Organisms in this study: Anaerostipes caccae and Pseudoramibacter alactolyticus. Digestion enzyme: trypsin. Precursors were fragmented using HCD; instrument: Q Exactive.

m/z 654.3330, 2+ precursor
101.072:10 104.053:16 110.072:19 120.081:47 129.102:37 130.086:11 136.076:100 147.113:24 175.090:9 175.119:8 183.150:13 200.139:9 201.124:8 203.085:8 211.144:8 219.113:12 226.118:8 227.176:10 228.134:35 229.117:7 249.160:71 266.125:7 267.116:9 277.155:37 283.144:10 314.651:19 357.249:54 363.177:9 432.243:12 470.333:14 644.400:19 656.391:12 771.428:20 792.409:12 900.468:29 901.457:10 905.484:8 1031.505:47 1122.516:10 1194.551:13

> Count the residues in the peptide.
The peptide has 11 residues.

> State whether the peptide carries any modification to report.
No modifications to list.

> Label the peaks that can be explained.
147.113,y1
357.249,y3
470.333,y4
656.391,y6
771.428,y7
900.468,y8
1031.505,y9
277.155,b2
129.102,y1-H2O
130.086,y1-NH3
249.160,a2
183.150,LP-CO internal
211.144,LP internal
104.053,imm(M)
136.076,imm(Y)

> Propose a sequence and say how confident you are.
{"IYMEDGELPIK": 0.99}

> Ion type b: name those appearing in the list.
b2.